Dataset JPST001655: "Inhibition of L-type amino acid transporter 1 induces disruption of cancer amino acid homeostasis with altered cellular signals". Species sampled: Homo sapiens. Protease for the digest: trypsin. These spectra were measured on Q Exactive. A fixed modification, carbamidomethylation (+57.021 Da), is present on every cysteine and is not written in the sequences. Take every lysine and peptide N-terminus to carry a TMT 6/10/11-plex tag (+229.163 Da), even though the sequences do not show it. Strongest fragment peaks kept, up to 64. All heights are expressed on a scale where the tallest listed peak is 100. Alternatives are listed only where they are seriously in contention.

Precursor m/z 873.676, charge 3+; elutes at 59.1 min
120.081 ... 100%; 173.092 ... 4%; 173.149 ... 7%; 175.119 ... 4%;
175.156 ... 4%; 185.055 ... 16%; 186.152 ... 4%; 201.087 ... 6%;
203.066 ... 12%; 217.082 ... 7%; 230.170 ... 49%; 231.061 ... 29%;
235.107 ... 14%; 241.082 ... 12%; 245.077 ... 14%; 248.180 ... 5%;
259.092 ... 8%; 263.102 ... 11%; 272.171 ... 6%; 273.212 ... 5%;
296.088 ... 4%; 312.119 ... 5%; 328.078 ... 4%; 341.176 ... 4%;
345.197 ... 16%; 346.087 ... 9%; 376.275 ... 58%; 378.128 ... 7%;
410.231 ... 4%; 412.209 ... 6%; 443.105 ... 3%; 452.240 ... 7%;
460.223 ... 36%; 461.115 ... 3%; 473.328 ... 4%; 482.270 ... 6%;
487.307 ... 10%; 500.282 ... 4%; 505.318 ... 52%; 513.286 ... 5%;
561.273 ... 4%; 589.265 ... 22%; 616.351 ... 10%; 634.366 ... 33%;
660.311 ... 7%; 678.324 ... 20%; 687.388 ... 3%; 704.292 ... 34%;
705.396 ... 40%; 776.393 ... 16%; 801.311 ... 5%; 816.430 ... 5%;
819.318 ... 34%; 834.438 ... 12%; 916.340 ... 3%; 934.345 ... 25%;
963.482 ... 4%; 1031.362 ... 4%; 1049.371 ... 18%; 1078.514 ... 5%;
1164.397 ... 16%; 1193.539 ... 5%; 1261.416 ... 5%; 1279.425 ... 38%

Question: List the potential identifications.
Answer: DDEDDDDDDFDDEEAEEK (very strong, 99%)

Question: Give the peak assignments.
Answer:
- F immonium, 120.081
- int(EA-CO), 173.092
- int(EA), 201.087
- int(DD-CO), 203.066
- int(DE-CO), 217.082
- tag ion, 230.170
- int(DD), 231.061
- int(DF-CO), 235.107
- int(EE-H2O), 241.082
- int(DE), 245.077
- int(EE), 259.092
- int(DF), 263.102
- b1, 345.197
- int(DDD), 346.087
- y1, 376.275
- int(DDF), 378.128
- b2, 460.223
- int(DDDD), 461.115
- y2-H2O, 487.307
- y2, 505.318
- a3, 561.273
- b3, 589.265
- y3-H2O, 616.351
- y4-H2O, 687.388
- b4, 704.292
- y4, 705.396
- b5-H2O, 801.311
- y5-H2O, 816.430
- b5, 819.318
- y5, 834.438
- b6-H2O, 916.340
- b6, 934.345
- y6, 963.482
- b7-H2O, 1031.362
- b7, 1049.371
- y7, 1078.514
- b8, 1164.397
- y8, 1193.539
- b9-H2O, 1261.416
- b9, 1279.425

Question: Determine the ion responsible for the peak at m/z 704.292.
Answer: At m/z 704.292 the ion is b4, which denotes the first 4 residues (DDED), charge 1+.

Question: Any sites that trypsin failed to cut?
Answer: None were missed.

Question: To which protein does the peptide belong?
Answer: Nucleophosmin (NPM1, P06748), residues 172 to 189.

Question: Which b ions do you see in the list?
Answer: b1, b2, b3, b4, b5, b6, b7, b8 and b9.